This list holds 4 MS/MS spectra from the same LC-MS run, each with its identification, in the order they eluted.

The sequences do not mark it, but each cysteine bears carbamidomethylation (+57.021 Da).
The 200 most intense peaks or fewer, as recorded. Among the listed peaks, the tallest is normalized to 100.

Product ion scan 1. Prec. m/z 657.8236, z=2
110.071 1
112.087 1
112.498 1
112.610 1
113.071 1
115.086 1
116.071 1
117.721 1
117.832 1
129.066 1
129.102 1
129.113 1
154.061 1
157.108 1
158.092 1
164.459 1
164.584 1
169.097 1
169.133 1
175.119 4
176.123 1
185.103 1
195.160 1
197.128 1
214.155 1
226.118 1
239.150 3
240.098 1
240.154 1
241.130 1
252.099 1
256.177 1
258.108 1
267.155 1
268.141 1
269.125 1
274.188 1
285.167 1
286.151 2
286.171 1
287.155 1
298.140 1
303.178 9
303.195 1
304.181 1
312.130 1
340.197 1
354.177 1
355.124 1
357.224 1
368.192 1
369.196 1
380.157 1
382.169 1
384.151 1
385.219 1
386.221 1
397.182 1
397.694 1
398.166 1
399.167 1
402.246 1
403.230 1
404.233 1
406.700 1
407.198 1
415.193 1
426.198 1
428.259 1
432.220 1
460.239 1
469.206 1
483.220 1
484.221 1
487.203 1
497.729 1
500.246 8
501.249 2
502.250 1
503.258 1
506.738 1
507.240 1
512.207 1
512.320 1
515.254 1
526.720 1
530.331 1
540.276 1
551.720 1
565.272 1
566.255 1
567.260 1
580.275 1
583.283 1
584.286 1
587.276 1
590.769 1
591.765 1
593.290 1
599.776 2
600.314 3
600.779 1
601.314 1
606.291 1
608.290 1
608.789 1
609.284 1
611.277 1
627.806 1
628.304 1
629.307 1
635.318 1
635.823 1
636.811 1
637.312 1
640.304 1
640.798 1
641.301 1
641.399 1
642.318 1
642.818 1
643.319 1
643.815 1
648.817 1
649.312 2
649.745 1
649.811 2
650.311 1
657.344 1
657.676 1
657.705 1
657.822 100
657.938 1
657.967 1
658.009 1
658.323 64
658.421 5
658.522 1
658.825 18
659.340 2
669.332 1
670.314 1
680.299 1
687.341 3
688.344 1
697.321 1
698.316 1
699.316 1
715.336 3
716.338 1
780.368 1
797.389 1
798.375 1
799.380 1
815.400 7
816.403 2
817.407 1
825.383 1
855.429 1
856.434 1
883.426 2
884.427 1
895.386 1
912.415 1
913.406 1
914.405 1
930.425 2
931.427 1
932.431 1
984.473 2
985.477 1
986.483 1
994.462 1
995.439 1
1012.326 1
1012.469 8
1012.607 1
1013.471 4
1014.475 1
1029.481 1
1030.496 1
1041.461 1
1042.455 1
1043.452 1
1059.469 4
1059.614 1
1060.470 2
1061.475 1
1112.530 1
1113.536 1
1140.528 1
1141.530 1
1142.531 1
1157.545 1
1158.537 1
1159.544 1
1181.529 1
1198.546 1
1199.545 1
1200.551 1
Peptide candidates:
#1 VREDQSPAEQR (99%)
Modifications: none
Error: +0.2 ppm
Fragment ions: y1 +R = 175.119; y2 +Q = 303.178; y3 +E = 432.220; y4 +A = 503.258; y5 +P = 600.314; y6 +S = 687.341; y7 +Q = 815.400; y8 +D = 930.425; y9 +E = 1059.469; y10(2+) +R = 608.290; b2 +VR = 256.177; b3 +E = 385.219; b4 +D = 500.246; b5 +Q = 628.304; b6 +S = 715.336; b7(2+) +P = 406.700; b8 +A = 883.426; b9 +E = 1012.469; b9(2+) = 506.738; b10 +Q = 1140.528; y1-H2O = 157.108; y1-NH3 = 158.092; y2-H2O = 285.167; y2-NH3 = 286.151; y3-NH3 = 415.193; y5-NH3 = 583.283; y6-H2O = 669.332; y6-NH3 = 670.314; y7-H2O = 797.389; y7-NH3 = 798.375; y8-H2O = 912.415; y8-NH3 = 913.406; y9-H2O = 1041.461; y10-NH3 = 1198.546; y10-NH3(2+) = 599.776; b2-NH3 = 239.150; b3-NH3 = 368.192; b4-NH3 = 483.220; b5-NH3 = 611.277; b6-H2O = 697.321; b7-H2O(2+) = 397.694; b9-H2O = 994.462; b9-NH3 = 995.439; b9-H2O(2+) = 497.729; a3 = 357.224; a8 = 855.429; a9 = 984.473; a10 = 1112.530; p-H2O(2+) = 648.817; p-NH3(2+) = 649.312; p(2+) = 657.822; internal PA = 169.097; internal EQ-H2O = 240.098; internal EQ = 258.108; internal PAE = 298.140; internal PAEQ = 426.198; imm. R-NH3 = 112.087; imm. R = 129.113; y1+i = 176.123; b2-NH3+i = 240.154; y2-H2O+i = 286.171; y2-NH3+i = 287.155; y2+i = 304.181; b3-NH3+i = 369.196; b3+i = 386.221; b4-NH3+i = 484.221; b4+i = 501.249; b4+2i = 502.250; b9(2+)+i = 507.240; y5-NH3+i = 584.286; y5+i = 601.314; y10(2+)+i = 608.789; b5+i = 629.307; p-NH3(2+)+i = 649.811; p-NH3(2+)+2i = 650.311; y6+i = 688.344; b6+i = 716.338; y7-NH3+i = 799.380; y7+i = 816.403; y7+2i = 817.407; a8+i = 856.434; b8+i = 884.427; y8-NH3+i = 914.405; y8+i = 931.427; y8+2i = 932.431; a9+i = 985.477; a9+2i = 986.483; b9+i = 1013.471; b9+2i = 1014.475; y9-H2O+i = 1042.455; y9-H2O+2i = 1043.452; y9+i = 1060.470; y9+2i = 1061.475; a10+i = 1113.536; b10+i = 1141.530; b10+2i = 1142.531; y10-NH3+i = 1199.545; y10-NH3+2i = 1200.551

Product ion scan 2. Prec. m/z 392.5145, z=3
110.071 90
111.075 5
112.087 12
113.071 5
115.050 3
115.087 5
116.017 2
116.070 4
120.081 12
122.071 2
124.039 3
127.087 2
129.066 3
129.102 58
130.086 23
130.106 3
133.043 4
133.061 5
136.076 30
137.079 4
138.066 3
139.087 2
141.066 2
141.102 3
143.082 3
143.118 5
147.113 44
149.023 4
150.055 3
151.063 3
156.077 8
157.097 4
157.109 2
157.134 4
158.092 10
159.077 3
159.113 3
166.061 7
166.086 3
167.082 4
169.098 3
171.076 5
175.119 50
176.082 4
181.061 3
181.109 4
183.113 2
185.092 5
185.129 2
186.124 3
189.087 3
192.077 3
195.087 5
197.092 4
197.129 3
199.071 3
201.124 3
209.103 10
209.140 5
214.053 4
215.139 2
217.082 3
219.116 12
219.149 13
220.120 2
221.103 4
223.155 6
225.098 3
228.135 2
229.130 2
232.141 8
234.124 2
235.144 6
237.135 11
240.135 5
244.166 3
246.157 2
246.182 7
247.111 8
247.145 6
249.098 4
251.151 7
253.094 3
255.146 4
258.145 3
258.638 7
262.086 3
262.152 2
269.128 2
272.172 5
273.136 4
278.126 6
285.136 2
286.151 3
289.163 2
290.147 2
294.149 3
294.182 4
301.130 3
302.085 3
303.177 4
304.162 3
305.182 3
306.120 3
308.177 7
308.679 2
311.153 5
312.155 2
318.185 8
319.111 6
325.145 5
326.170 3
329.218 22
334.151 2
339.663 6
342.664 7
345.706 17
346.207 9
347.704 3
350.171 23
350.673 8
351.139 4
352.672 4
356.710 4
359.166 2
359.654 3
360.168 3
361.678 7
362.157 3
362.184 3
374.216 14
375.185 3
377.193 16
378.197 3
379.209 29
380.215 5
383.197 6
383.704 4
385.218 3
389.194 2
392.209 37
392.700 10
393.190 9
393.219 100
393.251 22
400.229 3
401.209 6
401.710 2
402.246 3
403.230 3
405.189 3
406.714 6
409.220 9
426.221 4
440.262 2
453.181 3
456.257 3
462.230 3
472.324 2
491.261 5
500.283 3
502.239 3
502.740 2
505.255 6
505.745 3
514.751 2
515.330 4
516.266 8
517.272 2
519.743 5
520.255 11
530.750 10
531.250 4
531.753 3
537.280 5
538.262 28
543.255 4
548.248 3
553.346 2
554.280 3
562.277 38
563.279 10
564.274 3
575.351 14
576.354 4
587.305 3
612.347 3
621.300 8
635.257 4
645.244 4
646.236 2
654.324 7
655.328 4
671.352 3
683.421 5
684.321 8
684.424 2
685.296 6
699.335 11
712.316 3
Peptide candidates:
#1 M[Oxidation]SEIHGMAQR (99%)
Modifications: oxidation on M1
Error: -0.5 ppm
Fragment ions: y1 +R = 175.119; y2 +Q = 303.177; y3 +A = 374.216; y4 +M = 505.255; y5 +G = 562.277; y6 +H = 699.335; y6(2+) = 350.171; y7(2+) +I = 406.714; y9(2+) +SE = 514.751; y1-H2O = 157.109; y1-NH3 = 158.092; y2-NH3 = 286.151; y8-H2O(2+) = 462.230; y9-H2O(2+) = 505.745; b2-CH4SO = 171.076; imm. H = 110.071; imm. R-NH3 = 112.087; imm. H+i = 111.075; y6(2+)+i = 350.673; y5+i = 563.279

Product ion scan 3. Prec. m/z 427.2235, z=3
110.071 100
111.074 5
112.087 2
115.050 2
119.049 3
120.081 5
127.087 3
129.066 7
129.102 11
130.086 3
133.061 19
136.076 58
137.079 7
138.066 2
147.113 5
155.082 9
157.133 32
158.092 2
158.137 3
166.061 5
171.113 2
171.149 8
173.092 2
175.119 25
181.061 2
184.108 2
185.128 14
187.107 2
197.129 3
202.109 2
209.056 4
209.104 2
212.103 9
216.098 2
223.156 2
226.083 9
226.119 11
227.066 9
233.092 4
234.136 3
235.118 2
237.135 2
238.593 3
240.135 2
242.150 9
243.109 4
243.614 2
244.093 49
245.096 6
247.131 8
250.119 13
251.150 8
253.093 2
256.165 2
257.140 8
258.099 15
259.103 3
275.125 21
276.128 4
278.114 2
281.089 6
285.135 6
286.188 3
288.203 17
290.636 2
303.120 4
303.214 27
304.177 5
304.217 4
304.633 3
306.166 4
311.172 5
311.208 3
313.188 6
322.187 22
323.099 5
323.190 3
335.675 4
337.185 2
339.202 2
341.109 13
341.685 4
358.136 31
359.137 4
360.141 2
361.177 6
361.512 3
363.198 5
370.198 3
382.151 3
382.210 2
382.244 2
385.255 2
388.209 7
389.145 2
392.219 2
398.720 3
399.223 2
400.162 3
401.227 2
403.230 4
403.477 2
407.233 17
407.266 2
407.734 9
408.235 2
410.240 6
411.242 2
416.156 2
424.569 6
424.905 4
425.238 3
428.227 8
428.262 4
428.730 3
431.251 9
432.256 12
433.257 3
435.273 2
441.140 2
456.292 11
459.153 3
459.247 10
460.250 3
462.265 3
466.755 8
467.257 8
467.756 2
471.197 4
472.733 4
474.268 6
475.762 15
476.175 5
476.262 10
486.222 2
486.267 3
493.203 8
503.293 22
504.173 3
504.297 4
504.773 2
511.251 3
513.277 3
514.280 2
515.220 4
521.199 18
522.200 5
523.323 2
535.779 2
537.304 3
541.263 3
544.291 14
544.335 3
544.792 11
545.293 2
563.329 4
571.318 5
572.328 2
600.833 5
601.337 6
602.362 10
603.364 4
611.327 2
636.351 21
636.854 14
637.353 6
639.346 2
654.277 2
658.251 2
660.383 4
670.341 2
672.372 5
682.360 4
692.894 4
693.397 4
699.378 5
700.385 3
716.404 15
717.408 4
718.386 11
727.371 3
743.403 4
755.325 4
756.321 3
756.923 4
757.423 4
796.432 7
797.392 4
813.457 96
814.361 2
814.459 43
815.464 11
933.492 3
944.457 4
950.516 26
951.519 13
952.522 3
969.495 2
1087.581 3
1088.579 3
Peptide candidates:
#1 VVHFDAHADLR (99%)
Modifications: none
Error: +1.4 ppm
Fragment ions: y1 +R = 175.119; y2 +L = 288.203; y3 +D = 403.230; y4 +A = 474.268; y5 +H = 611.327; y5(2+) = 306.166; y6 +A = 682.360; y6(2+) = 341.685; y7 +D = 797.392; y8 +F = 944.457; y8(2+) = 472.733; y9(2+) +H = 541.263; y9(3+) = 361.177; y1-NH3 = 158.092; a2 = 171.149; imm. H = 110.071; imm. R-NH3 = 112.087; imm. F = 120.081; imm. H+i = 111.074; y9(3+)+i = 361.512
Likely co-fragmented peptide: DQNYPGAIAIHHPNVAEKR (5+, m/z 426.82): b2 = 244.093; y2 = 303.214; b3 = 358.136; y3 = 432.256; y4 = 503.293; b4 = 521.199; y5 = 602.362; y6 = 716.404; y7 = 813.457; y8 = 950.516; y9 = 1087.581

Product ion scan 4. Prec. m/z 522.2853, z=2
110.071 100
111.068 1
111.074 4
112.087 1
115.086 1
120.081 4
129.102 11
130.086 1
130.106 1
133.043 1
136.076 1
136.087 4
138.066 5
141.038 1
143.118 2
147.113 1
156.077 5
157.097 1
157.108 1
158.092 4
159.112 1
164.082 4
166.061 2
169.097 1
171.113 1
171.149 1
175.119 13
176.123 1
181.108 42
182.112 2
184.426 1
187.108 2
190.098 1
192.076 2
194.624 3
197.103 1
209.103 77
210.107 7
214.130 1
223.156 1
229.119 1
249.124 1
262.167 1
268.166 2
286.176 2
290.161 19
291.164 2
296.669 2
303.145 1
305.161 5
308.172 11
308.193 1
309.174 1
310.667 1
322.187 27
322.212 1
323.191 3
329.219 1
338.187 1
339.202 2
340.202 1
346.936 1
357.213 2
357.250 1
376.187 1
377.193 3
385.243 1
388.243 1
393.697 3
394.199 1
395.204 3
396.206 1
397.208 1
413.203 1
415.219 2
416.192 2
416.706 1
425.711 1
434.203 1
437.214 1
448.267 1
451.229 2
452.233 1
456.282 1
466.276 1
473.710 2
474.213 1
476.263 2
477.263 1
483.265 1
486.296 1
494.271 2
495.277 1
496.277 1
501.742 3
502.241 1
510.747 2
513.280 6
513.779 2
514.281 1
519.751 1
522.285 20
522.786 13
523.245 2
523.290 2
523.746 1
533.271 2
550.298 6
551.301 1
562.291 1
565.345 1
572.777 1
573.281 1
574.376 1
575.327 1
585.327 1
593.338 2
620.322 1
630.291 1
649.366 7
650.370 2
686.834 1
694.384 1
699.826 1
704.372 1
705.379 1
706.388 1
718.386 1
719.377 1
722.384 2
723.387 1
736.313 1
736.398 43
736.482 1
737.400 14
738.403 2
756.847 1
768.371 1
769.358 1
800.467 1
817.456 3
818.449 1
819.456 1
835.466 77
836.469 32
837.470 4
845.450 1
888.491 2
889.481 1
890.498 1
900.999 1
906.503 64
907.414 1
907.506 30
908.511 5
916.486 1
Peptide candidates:
#1 HAVSVVEFR (99%)
Modifications: none
Error: +0.1 ppm
Fragment ions: y1 +R = 175.119; y2 +F = 322.187; y3 +E = 451.229; y4 +V = 550.298; y5 +V = 649.366; y6 +S = 736.398; y7 +V = 835.466; y8 +A = 906.503; b2 +HA = 209.103; b3 +V = 308.172; b4 +S = 395.204; b5 +V = 494.271; b6 +V = 593.338; b7 +E = 722.384; y1-H2O = 157.108; y1-NH3 = 158.092; y2-NH3 = 305.161; y3-NH3 = 434.203; y4-NH3 = 533.271; y6-H2O = 718.386; y6-NH3 = 719.377; y7-H2O = 817.456; y8-H2O = 888.491; y8-NH3 = 889.481; b3-H2O = 290.161; b4-H2O = 377.193; b5-H2O = 476.263; b6-H2O = 575.327; b7-H2O = 704.372; a2 = 181.108; a5 = 466.276; a6 = 565.345; a7 = 694.384; p-H2O(2+) = 513.280; p(2+) = 522.285; internal AV-CO = 143.118; internal VS-CO = 159.112; internal VS-H2O = 169.097; internal AV = 171.113; internal VS = 187.108; internal VE = 229.119; internal VSV-H2O = 268.166; internal VSV = 286.176; internal AVSV = 357.213; internal VEF = 376.187; internal VSVV = 385.243; internal SVVE = 415.219; imm. H = 110.071; imm. R-NH3 = 112.087; imm. F = 120.081; imm. H+i = 111.074; y1+i = 176.123; a2+i = 182.112; b2+i = 210.107; b3-H2O+i = 291.164; b3+i = 309.174; y2+i = 323.191; b4+i = 396.206; y3+i = 452.233; b5-H2O+i = 477.263; b5+i = 495.277; p-H2O(2+)+i = 513.779; p-H2O(2+)+2i = 514.281; p(2+)+i = 522.786; p(2+)+2i = 523.290; y4+i = 551.301; y5+i = 650.370; b7-H2O+i = 705.379; b7+i = 723.387; y6+i = 737.400; y6+2i = 738.403; y7+i = 836.469; y7+2i = 837.470; y8+i = 907.506; y8+2i = 908.511

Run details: The digestion used trypsin. The spectra come from Orbitrap Exploris 480, and fragmentation was by HCD.